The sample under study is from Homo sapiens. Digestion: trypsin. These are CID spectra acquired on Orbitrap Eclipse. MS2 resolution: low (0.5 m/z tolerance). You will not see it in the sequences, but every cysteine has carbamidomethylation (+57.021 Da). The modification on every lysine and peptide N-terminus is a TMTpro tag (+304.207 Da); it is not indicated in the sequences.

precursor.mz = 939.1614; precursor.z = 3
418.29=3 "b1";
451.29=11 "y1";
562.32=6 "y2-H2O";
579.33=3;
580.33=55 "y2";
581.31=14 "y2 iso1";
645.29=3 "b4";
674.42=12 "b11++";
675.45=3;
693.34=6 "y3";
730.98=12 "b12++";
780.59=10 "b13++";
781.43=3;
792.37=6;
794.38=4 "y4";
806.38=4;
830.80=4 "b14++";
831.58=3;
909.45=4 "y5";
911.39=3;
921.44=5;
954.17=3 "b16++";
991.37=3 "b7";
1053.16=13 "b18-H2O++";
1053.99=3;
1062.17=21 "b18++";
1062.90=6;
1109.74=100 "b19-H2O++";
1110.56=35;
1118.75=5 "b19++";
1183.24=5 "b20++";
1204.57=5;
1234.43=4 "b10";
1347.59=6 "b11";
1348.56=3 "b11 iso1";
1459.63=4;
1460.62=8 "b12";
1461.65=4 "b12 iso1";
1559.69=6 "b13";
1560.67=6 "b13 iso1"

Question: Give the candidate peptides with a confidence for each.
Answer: IGLGCGEGGEIIVTDMDTIEK - 0.99

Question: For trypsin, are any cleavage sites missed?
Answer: No missed cleavages.